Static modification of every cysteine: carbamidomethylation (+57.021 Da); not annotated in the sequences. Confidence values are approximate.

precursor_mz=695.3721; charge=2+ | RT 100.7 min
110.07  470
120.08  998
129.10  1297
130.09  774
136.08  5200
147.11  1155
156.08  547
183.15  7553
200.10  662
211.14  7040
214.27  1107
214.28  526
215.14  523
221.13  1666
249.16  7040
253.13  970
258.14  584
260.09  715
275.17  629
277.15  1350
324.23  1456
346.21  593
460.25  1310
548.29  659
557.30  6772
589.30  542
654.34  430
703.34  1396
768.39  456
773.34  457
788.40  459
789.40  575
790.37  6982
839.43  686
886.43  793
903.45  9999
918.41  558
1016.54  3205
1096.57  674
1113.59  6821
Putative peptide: YLPLLSNENAQK - 0.99
Formula: C62H100N16O20; Theoretical neutral mass: 1388.7300 Da; Intensity explained: 88%; Bond coverage: 10 of 11
Assigned peaks:
mz,ion
147.11,y1 +K
275.17,y2 +Q
346.21,y3 +A
460.25,y4 +N
589.30,y5 +E
703.34,y6 +N
790.37,y7 +S
903.45,y8 +L
1016.54,y9 +L
1113.59,y10 +P
557.30,y10^2
277.15,b2 +YL
129.10,y1-18
130.09,y1-17
258.14,y2-17
773.34,y7-17
886.43,y8-17
1096.57,y10-17
548.29,y10-18^2
249.16,a2
183.15,LP-28 internal
200.10,AQ internal
211.14,LP internal
324.23,LPL internal
654.34,PLLSNE internal
136.08,immonium Y

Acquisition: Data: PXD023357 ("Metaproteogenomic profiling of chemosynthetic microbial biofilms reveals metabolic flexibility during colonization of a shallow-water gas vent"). Recorded for this sample: organism: microbial mat metagenome (Epsilon- and Gammaproteobacteria); material: filamentous microbial biofilm; setting: shallow-water marine gas vent, about 3 m depth; extract: total protein, Laemmli buffer and urea, in-gel trypsin digest; method: label-free nanoLC-MS/MS, C18, Q Exactive HF, data-dependent acquisition. The digestion used trypsin.